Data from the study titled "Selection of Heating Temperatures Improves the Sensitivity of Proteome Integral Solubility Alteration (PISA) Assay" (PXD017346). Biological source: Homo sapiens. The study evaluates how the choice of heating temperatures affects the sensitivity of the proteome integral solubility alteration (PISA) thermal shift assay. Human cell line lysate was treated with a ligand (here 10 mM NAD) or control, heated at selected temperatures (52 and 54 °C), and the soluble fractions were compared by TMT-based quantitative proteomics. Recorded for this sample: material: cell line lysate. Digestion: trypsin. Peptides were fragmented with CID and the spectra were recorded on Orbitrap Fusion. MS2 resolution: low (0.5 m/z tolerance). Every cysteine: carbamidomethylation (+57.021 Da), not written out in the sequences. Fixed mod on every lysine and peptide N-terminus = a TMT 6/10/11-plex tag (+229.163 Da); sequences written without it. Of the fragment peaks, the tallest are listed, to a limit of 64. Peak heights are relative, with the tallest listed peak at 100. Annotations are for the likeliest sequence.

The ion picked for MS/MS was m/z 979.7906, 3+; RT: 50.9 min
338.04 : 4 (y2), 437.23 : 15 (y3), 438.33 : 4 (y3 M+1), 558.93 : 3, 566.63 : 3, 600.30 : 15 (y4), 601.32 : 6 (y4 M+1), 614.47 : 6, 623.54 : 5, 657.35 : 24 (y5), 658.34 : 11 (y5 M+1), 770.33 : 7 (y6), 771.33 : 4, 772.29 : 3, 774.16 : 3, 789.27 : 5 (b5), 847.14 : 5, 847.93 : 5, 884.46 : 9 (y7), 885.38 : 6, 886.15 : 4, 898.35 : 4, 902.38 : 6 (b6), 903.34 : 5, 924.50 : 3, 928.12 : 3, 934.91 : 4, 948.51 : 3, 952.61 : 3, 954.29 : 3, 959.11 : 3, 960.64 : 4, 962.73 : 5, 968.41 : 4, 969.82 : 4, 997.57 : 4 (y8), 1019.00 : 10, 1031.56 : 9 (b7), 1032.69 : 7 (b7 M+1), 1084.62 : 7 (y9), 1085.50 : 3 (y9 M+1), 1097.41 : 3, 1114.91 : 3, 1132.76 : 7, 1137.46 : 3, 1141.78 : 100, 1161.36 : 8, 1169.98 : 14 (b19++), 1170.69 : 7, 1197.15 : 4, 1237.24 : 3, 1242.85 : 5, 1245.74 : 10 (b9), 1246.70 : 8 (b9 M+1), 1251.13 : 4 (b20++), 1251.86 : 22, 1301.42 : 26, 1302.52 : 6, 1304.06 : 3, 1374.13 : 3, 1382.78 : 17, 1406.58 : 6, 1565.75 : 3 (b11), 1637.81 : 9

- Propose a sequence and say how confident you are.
  ENGCVLETLCCAGCSLNLGYVYR
Match probability: 99%